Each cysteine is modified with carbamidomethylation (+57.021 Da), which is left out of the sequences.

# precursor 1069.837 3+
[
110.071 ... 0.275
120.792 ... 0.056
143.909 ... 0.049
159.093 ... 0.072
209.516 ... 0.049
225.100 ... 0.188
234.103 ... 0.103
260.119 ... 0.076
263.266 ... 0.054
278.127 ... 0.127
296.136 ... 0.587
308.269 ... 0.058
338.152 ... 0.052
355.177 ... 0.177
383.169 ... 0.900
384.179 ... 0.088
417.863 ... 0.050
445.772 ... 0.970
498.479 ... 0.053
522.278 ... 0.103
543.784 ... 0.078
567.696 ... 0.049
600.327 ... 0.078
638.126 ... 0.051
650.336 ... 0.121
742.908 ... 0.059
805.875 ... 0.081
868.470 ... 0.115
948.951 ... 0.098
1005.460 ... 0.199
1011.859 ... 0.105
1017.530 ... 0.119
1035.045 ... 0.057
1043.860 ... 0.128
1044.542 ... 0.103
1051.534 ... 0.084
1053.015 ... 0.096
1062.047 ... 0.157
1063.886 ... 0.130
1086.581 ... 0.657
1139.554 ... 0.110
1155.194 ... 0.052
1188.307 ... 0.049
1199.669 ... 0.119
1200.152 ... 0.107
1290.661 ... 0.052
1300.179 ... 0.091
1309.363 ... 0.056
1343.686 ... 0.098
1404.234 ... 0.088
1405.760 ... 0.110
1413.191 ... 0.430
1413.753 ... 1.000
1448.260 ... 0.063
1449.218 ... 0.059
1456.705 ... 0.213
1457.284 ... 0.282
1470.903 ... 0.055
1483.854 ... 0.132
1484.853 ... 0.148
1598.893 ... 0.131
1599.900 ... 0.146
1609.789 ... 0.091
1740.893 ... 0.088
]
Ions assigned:
- 383.169: b(4)
- 296.136: b(3)
- 1413.191: y(24) 2+
- 110.071: H immonium
- 1456.705: y(25) 2+
- 355.177: a(4)
- 278.127: b(3)-H2O
- 650.336: y(5)
- 522.278: y(4)
- 543.784: y(9) 2+
- 600.327: y(10) 2+
- 159.093: W immonium
Best match: GTHSPESDSIQWFHN(+0.98)GNLIPTHTQPSYR
Estimated confidence: 45%
Runners-up: GTHSPESDSIQWFHNGN(+0.98)LIPTHTQPSYR (10%); GTHSPESDSIQ(+0.98)WFHNGNLIPTHTQPSYR (5%)
Same sequence; the site is what is uncertain.
Neutral mass: 3206.489 Da

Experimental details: The biological source of the sample is Homo sapiens. Digest: trypsin. Fragmentation was carried out by HCD.